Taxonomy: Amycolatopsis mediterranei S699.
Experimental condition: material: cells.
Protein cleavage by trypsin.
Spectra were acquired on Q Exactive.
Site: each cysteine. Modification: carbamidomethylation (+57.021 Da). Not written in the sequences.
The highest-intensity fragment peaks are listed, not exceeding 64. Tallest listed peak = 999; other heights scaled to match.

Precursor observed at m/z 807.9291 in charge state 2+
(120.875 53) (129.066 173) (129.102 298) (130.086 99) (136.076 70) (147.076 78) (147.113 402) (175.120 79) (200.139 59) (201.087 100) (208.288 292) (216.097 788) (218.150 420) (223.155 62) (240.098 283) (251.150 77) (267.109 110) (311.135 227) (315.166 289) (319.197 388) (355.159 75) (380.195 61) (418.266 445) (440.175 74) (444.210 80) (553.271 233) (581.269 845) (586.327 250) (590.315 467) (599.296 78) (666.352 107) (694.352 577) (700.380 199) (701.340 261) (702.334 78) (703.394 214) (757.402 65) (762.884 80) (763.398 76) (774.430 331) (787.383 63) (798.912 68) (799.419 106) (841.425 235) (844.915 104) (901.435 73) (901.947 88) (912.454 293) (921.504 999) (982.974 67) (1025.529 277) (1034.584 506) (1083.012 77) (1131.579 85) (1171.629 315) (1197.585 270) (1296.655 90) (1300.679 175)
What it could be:
- TNVEHIFAIGDVTAK 99%
Mods: none
Elemental formula: C72H115N19O23
Intensity explained: 80%
Protein: Dihydrolipoyl dehydrogenase (RAM_35575, A0A9R0P3G0)
Residues: 285-299
Organism: Amycolatopsis mediterranei
Residues whose order the peaks leave open: G10-D11
Explained peaks: 129.102 (y1-H2O) | 130.086 (y1-NH3) | 147.113 (y1) | 200.139 (y2-H2O) | 216.097 (b2) | 218.150 (y2) | 223.155 (int(HI-CO)) | 251.150 (int(HI)) | 267.109 (int(EH)) | 315.166 (b3) | 319.197 (y3) | 380.195 (int(EHI)) | 418.266 (y4) | 444.210 (b4) | 553.271 (a5) | 581.269 (b5) | 586.327 (y11 2+) | 590.315 (y6) | 599.296 (b11 2+) | 666.352 (a6) | 694.352 (b6) | 700.380 (y13 2+) | 703.394 (y7) | 757.402 (y14 2+) | 774.430 (y8) | 798.912 (prec-H2O 2+) | 799.419 (prec-NH3 2+) | 841.425 (b7) | 912.454 (b8) | 921.504 (y9) | 1025.529 (b9) | 1034.584 (y10) | 1171.629 (y11) | 1197.585 (b11) | 1296.655 (b12) | 1300.679 (y12)